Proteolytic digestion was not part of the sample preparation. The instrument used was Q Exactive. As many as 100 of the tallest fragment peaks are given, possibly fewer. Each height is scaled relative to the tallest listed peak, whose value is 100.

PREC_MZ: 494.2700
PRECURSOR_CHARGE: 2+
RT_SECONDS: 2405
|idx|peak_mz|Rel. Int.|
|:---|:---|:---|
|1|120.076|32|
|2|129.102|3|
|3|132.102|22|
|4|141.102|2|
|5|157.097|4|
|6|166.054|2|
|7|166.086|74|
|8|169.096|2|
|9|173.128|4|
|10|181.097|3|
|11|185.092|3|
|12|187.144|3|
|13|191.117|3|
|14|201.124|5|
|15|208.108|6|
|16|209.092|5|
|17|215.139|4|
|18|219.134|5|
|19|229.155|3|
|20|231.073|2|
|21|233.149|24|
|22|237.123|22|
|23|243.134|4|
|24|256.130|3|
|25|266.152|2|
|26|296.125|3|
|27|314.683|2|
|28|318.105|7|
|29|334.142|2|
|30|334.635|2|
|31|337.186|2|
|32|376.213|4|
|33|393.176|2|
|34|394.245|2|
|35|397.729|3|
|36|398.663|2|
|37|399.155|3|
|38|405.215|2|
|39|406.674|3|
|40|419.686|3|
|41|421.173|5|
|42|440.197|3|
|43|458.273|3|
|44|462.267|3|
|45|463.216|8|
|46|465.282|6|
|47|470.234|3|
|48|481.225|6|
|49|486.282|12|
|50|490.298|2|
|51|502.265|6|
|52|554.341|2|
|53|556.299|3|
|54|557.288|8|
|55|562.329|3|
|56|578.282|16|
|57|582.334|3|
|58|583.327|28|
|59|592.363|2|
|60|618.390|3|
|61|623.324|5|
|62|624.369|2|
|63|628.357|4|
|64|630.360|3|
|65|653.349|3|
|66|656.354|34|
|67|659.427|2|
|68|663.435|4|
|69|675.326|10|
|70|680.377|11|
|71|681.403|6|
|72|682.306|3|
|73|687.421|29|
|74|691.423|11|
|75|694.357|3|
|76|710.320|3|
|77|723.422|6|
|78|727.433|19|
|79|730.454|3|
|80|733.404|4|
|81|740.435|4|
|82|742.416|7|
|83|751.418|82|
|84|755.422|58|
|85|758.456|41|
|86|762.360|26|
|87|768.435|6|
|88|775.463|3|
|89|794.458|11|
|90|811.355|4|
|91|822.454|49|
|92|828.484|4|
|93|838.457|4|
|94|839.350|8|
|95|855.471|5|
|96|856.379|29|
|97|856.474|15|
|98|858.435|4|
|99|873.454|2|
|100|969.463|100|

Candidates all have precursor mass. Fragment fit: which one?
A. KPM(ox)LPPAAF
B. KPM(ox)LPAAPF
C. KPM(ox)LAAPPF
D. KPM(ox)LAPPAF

Answer: A
The matched b and y ions number 9 for A, 6 for B, 6 for C and 7 for D.

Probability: 99%
Explained peaks: 166.086 y1; 237.123 y2; 405.215 y4; 502.265 y5; 583.327 b5; 680.377 b6; 751.418 b7; 376.213 b7 2+; 822.454 b8; 687.421 b7-CH4SO; 733.404 b7-H2O; 758.456 b8-CH4SO; 723.422 a7; 794.458 a8; 266.152 int(PPA); 337.186 int(PPAA); 623.324 int(PM(ox)LPPA)